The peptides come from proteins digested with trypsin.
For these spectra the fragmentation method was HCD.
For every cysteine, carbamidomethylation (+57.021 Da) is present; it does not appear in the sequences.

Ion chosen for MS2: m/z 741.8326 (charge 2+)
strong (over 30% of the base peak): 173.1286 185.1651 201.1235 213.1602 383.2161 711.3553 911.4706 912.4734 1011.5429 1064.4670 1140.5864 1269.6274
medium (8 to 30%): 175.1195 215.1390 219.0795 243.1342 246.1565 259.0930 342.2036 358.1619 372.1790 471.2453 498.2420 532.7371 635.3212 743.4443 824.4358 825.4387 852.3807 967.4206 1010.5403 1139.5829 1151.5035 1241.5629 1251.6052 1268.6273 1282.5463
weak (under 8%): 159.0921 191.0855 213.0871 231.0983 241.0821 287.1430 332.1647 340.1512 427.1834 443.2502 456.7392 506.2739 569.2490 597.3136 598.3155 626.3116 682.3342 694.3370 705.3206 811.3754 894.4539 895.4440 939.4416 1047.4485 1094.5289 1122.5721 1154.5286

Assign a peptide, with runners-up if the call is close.
SIMSPDFNNDTNK (0.99)

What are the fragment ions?
| m/z | ion |
|---|---|
| 173.13 | a2 |
| 201.12 | b2 |
| 332.16 | b3 |
| 498.24 | b5-H2O |
| 532.74 | y9++ |
| 705.32 | y6 |
| 852.38 | y7 |
| 967.42 | y8 |
| 1047.45 | y9-NH3 |
| 1064.47 | y9 |
| 1151.50 | y10 |
| 1282.55 | y11 |
Likely interfering peptide: EISSQQELCSFR/2 at m/z 742.35, with y1 175.12, b2 243.13, y4 569.25, y5 682.33, y6 811.38, y7 939.44, y9 1154.53, y10 1241.56